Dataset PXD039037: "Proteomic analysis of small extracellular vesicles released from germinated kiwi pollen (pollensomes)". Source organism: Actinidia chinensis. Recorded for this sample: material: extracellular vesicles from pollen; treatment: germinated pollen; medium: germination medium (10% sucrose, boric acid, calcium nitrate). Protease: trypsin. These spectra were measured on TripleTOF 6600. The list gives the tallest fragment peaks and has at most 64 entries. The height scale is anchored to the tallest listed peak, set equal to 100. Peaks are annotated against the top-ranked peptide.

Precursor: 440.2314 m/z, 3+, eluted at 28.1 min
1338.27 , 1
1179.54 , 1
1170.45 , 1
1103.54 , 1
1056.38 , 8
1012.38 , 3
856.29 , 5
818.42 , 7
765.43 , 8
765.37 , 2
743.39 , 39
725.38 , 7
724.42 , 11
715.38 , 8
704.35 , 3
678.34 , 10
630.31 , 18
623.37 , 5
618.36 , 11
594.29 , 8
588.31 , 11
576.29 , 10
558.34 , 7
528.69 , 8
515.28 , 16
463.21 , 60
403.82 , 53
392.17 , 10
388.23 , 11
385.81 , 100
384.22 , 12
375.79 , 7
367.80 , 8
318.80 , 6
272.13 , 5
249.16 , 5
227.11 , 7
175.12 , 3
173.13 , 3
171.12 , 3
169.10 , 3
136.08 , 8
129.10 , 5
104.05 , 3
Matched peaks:
175.12,y1 +R
392.17,y3 +C(cam)G
463.21,y4 +A
576.29,y5 +I
515.28,b5
630.31,b6 +D
743.39,b7 +L
169.10,b2-NH3
725.38,b7-H2O
Possible identities: {"GKDITDLIAC(cam)GR": 0.99}
Modifications: carbamidomethylation on C10 | Calculated mass: 1317.6711 Da | Intensity explained: 32% | Cleavages seen: 6 of 11 | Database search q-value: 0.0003 | Precursor neutral mass: 1317.672 Da | Residues whose order the peaks leave open: G1-T5, C10-G11